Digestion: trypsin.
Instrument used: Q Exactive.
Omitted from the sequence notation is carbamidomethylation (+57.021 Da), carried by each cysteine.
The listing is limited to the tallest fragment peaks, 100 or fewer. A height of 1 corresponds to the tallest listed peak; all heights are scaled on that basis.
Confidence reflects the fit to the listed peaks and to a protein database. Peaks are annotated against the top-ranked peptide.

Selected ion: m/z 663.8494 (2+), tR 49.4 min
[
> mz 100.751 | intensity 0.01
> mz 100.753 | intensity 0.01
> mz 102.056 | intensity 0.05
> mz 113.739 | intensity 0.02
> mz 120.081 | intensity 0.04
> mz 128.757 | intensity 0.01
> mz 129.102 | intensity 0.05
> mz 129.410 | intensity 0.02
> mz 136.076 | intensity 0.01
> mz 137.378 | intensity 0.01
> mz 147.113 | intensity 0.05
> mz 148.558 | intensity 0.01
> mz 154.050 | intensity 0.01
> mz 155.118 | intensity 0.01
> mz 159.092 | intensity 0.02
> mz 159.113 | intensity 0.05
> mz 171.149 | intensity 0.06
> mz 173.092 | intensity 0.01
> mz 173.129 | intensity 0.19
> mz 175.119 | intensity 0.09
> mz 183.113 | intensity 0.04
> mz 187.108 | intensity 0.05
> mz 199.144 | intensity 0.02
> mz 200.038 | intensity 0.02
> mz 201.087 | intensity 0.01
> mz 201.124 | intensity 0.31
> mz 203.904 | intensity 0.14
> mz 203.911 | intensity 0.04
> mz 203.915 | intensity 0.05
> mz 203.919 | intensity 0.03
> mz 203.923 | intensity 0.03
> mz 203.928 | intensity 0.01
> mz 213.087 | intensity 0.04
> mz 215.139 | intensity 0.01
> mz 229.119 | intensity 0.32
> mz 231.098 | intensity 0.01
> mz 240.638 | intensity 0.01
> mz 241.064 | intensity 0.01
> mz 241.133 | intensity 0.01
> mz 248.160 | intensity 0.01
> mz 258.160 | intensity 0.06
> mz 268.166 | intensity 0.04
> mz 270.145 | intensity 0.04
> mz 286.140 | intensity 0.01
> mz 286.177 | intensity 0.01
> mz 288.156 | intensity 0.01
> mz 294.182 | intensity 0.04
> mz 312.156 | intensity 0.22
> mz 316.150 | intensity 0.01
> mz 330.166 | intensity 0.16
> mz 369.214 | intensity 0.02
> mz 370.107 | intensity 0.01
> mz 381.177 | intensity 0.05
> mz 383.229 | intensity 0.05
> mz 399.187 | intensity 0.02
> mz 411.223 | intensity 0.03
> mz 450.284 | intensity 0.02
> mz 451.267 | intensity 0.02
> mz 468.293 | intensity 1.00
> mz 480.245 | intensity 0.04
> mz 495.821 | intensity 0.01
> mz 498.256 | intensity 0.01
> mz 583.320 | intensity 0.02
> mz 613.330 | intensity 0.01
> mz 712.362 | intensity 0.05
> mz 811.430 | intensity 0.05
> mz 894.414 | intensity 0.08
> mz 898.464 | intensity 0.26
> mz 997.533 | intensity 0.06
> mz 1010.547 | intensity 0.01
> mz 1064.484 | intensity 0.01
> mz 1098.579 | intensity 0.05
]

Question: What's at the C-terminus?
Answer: Arginine, written R.

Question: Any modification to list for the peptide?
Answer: No, none to report.

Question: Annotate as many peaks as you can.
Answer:
y1+	175.119
y4+	468.293
y5+	583.320
y6+	712.362
y7+	811.430
y8+	898.464
y9+	997.533
y10+	1098.579
b2+	229.119
b3+	330.166
y4-H2O+	450.284
y4-NH3+	451.267
b3-H2O+	312.156
b4-H2O+	411.223
b5-H2O+	498.256
a2+	201.124
internal-VS-CO	159.113
internal-VS	187.108
internal-DP	213.087
internal-ET	231.098
internal-VSV-H2O	268.166
internal-TVS-H2O	270.145
internal-VSV	286.177
internal-TVS	288.156
internal-PPV	294.182
internal-SVE	316.150
imm. E	102.056

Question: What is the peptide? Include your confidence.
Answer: VETVSVEDPPVR (prob. 99%)